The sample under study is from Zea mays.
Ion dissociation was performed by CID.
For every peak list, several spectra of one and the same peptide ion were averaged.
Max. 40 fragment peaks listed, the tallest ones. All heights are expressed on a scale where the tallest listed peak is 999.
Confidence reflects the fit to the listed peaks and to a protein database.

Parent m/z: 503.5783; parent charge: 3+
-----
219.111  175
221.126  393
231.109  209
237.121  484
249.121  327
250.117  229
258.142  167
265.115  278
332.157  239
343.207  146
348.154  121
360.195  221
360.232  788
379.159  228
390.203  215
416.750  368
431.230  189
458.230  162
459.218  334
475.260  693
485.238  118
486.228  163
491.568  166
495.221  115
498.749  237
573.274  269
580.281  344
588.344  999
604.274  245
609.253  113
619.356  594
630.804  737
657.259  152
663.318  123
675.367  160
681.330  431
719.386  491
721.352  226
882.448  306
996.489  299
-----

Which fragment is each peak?
360.232 y3; 475.260 y4; 588.344 y5; 719.386 y6; 360.195 y6^2; 882.448 y7; 996.489 y8; 498.749 y8^2; 580.281 y9^2; 630.804 y10^2; 681.330 y11^2; 249.121 b2; 343.207 y3-NH3; 458.230 y4-NH3; 231.109 b2-H2O; 332.157 b3-H2O; 495.221 b4-H2O; 221.126 a2; 237.121 TY-CO internal; 265.115 TY internal; 379.159 TYN internal

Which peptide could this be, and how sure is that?
FTTYNYMIDGKR
Match confidence: near certain

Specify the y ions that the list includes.
y3, y4, y5, y6, y7, y8, y9, y10 and y11.

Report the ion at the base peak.
For m/z 588.344, the assignment is y5: the last 5 residues (IDGKR), charge 1+.

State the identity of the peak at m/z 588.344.
You are looking at y5 at m/z 588.344, which corresponds to the last 5 residues (IDGKR), charge 1+.